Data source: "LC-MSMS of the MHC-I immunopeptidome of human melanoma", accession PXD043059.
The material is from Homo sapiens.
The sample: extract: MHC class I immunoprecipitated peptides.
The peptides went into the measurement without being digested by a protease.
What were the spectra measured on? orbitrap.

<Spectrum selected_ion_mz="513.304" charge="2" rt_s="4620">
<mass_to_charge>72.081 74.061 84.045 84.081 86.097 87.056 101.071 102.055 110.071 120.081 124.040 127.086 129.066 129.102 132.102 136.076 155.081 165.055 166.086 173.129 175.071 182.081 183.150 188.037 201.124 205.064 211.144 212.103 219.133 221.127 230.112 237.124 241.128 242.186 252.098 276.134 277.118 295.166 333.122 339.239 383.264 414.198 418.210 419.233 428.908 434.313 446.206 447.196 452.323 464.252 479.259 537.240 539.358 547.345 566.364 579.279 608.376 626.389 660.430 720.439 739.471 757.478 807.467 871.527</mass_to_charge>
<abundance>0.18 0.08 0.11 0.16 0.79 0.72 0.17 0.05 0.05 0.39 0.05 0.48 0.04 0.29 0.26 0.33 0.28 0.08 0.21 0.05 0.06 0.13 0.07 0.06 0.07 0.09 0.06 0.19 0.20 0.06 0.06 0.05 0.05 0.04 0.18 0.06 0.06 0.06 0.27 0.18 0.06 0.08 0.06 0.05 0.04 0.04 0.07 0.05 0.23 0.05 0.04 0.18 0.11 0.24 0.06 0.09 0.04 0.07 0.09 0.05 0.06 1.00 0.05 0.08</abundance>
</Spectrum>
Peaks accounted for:
immonium K-NH3	84.08
immonium L/I	86.10
immonium N	87.06
a2	127.09
y1	132.10
b2	155.08
SS internal	175.07
PL-CO internal	183.15
y2-H2O	201.12
PL internal	211.14
PN internal	212.10
y2	219.13
a3	241.13
LK internal	242.19
b3-NH3	252.10
PLK internal	339.24
PLKL internal	452.32
b5	479.26
PLKLS internal	539.36
y5	547.35
PLKLSS internal	626.39
y6	660.43
b7	720.44
y7-H2O	739.47
y7	757.48
b8	807.47
y8	871.53
Top candidate: GPNPLKLSSL
Confidence in the match: firm
Could also be: none found
Formula: C46H80N12O14; Monoisotopic mass: 1024.5917 Da; Bonds covered: 7 of 9